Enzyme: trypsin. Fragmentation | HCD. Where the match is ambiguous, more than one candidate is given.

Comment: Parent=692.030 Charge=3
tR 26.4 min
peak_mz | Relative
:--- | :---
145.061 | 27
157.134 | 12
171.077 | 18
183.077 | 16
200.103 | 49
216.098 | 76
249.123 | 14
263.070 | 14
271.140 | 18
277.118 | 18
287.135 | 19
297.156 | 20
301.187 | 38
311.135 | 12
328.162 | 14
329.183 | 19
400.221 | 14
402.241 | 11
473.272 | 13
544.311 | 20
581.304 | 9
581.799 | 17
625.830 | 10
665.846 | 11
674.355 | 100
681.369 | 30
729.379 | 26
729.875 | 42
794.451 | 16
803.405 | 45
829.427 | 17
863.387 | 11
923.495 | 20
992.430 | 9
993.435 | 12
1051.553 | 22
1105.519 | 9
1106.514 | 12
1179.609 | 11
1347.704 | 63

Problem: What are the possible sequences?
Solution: SGAIAQAQPAQQEIHAATGPK
How sure: secure, 99%

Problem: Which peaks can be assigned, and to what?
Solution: 674.355 is y13²⁺, 216.098 is b3, 1347.704 is y13, 200.103 is internal AQ, 729.875 is y14-NH3²⁺, 301.187 is y3, 681.369 is y7, 145.061 is b2, 729.379 is y14-H2O²⁺, 1051.553 is y10, 544.311 is y6, 923.495 is y9, 297.156 is internal AQP, 329.183 is b4, 271.140 is internal AQA, 581.799 is y11-NH3²⁺, 829.427 is y16-NH3²⁺, 794.451 is y8, 400.221 is b5, 328.162 is internal QAQ, 473.272 is y5, 1179.609 is y11, 665.846 is y13-NH3²⁺, 625.830 is y12²⁺, 581.304 is b7-H2O

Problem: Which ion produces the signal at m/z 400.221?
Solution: m/z 400.221 = b5; the first 5 residues (SGAIA), charge 1+.